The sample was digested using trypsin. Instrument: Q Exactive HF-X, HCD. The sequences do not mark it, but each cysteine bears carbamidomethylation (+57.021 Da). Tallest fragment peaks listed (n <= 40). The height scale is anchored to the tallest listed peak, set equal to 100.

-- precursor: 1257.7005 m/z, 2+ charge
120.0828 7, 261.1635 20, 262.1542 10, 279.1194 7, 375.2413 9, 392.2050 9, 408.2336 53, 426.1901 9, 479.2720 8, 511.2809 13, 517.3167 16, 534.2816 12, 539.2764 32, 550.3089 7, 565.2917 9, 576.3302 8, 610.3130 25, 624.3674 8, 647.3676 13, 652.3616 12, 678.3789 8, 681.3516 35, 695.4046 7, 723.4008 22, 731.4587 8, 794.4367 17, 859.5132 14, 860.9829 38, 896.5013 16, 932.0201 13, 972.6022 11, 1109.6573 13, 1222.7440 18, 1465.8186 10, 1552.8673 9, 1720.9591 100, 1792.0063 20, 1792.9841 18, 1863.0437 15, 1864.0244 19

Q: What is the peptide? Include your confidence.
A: LFFMIAAPASGADLHLQTIAALSR
Probability correct: 99%
Also possible: none

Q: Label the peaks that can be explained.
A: Imm-F = 120.0828; b2 = 261.1635; y2 = 262.1542; internal FM = 279.1194; y3 = 375.2413; internal FMI = 392.2050; b3 = 408.2336; internal FFM = 426.1901; a4 = 511.2809; y5 = 517.3167; b4 = 539.2764; a5 = 624.3674; b5 = 652.3616; a6 = 695.4046; b6 = 723.4008; y7 = 731.4587; b7 = 794.4367; y8 = 859.5132; y17^2 = 860.9829; y18^2 = 896.5013; y19^2 = 932.0201; y9 = 972.6022; y10 = 1109.6573; y11 = 1222.7440; y15 = 1552.8673; y17 = 1720.9591; y18 = 1792.0063; y19 = 1863.0437

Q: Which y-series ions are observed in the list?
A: y2, y3, y5, y7, y8, y9, y10, y11, y15, y17, y18 and y19.

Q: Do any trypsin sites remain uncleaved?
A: Zero missed sites.

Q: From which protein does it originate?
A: PTS fructose transporter subunit IIC (CNY62_08395, A0A291BZ62, Brochothrix thermosphacta), residues 99 to 122 (other genes whose proteins hold it: 1).

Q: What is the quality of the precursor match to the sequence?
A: The error is +15.9 ppm, given a calculated m/z of 1257.6805.